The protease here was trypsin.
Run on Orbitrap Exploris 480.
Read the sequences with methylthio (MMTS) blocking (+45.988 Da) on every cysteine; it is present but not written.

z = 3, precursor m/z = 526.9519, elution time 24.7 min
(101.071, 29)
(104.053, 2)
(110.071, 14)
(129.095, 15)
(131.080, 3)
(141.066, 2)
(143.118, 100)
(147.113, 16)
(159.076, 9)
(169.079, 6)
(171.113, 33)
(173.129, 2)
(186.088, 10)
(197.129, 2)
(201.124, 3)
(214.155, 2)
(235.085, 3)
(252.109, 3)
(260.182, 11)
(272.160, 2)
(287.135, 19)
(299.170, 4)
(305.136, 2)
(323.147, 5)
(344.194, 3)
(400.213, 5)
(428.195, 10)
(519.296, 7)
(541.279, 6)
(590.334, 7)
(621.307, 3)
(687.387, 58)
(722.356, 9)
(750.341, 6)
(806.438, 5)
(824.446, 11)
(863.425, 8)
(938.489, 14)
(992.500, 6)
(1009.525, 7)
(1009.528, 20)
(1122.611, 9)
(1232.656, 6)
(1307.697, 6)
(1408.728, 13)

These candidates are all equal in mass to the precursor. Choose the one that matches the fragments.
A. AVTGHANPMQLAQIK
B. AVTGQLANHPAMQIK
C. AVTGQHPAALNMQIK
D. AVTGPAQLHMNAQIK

Answer: B

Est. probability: 99%
Ion assignments: imm Q = 101.071, imm M = 104.053, imm H = 110.071, int(TG-CO) = 131.080, int(TG-H2O) = 141.066, a(2) = 143.118, y(1) = 147.113, int(TG) = 159.076, b(2) = 171.113, int(VT-CO) = 173.129, int(GQ) = 186.088, int(VT) = 201.124, int(NH) = 252.109, b(3) = 272.160, int(TGQ) = 287.135, int(GQL) = 299.170, int(ANH) = 323.147, y(6)++ = 344.194, int(PAMQ) = 428.195, y(4) = 519.296, int(PAMQI) = 541.279, y(5) = 590.334, y(6) = 687.387, y(7) = 824.446, y(8) = 938.489, y(9)-NH3 = 992.500, y(9) = 1009.525, y(10) = 1122.611, y(12) = 1307.697, y(13) = 1408.728